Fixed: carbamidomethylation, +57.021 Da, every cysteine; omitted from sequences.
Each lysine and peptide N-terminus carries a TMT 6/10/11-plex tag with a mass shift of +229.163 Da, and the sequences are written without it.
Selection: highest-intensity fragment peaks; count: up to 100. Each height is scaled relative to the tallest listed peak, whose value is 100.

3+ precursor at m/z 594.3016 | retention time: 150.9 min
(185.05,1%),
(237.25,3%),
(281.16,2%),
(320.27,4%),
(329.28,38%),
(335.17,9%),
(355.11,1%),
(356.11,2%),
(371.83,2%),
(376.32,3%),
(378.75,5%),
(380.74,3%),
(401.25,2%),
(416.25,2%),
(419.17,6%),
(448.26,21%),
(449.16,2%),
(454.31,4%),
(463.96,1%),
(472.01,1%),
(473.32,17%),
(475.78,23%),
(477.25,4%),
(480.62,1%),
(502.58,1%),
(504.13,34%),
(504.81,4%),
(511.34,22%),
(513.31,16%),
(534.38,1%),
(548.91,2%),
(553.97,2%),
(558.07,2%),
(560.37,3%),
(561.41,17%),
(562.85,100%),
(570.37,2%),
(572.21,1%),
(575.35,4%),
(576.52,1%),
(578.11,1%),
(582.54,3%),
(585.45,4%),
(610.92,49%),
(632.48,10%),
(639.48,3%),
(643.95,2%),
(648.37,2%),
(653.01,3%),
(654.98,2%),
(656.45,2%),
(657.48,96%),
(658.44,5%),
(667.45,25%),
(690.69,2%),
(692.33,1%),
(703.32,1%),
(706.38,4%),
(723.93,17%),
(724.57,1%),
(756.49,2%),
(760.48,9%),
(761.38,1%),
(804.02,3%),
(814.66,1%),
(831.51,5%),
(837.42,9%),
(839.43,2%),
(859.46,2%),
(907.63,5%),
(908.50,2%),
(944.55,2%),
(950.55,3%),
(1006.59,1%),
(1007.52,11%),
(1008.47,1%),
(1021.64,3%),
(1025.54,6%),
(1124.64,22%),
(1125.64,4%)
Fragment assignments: 335.17 y2, 380.74 y6^2, 448.26 y3, 449.16 y3 isotope, 475.78 b6^2, 511.34 b7^2, 561.41 y4, 575.35 b3, 576.52 b3 isotope, 610.92 b9^2, 632.48 y5, 667.45 b10^2, 706.38 b4, 723.93 b11^2, 760.48 y6, 761.38 y6 isotope, 804.02 b12^2, 831.51 y7, 837.42 b5, 944.55 y8, 950.55 b6, 1021.64 b7
Proposed sequence: CGQMMLAQALICR, 99%
Monoisotopic mass: 1779.8819 Da
Error: +0.6 ppm
Bond coverage: 10 of 12
Protein match: Cysteine protease ATG4A (ATG4A, Q8WYN0)
Protein positions: 81-93
Species: Homo sapiens
Precursor neutral mass: 1779.883 Da

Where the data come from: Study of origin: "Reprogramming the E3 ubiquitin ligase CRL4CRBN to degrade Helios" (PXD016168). Sample origin: Homo sapiens. The digest was prepared with trypsin. Spectra from Orbitrap Fusion Lumos, fragmentation method CID. Expect fragment mass errors of up to 0.5 m/z.